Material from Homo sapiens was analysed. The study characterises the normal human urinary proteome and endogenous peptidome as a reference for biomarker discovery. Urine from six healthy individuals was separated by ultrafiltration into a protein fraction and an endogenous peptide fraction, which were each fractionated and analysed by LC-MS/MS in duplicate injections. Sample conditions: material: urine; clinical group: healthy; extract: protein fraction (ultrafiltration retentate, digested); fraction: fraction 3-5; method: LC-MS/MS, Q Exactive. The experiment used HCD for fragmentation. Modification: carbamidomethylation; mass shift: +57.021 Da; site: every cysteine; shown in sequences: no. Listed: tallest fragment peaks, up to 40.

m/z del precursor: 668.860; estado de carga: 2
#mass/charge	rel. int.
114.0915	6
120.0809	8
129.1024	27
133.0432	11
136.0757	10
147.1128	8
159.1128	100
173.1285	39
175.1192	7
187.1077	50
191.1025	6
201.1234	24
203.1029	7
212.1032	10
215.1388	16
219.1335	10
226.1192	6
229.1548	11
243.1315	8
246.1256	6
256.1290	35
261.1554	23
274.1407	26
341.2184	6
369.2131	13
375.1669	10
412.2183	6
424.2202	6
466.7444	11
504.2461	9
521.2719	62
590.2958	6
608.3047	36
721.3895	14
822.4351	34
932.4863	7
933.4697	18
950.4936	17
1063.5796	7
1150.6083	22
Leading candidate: SVSLQTLSPYNK
Confidence in the match: secure
Modified residues: none
Elemental formula: C59H97N15O20
Calculated monoisotopic mass: 1335.7034 Da
Matched intensity: 85%
Source protein: Bile salt-activated lipase (CEL, P19835)
Observed mass: 1335.705 Da
Residues the ladder does not order: S1-V2
Ions assigned:
y1-18: 129.1024
immonium Y: 136.0757
y1: 147.1128
a2: 159.1128
internal SL-28: 173.1285
b2: 187.1077
internal SL: 201.1234
internal TL: 215.1388
b3-18: 256.1290
y2: 261.1554
b3: 274.1407
b4-18: 369.2131
internal PYN: 375.1669
y3: 424.2202
y8-18^2: 466.7444
y4-17: 504.2461
y4: 521.2719
y5-18: 590.2958
y5: 608.3047
y6: 721.3895
y7: 822.4351
y8-18: 932.4863
y8-17: 933.4697
y8: 950.4936
y9: 1063.5796
y10: 1150.6083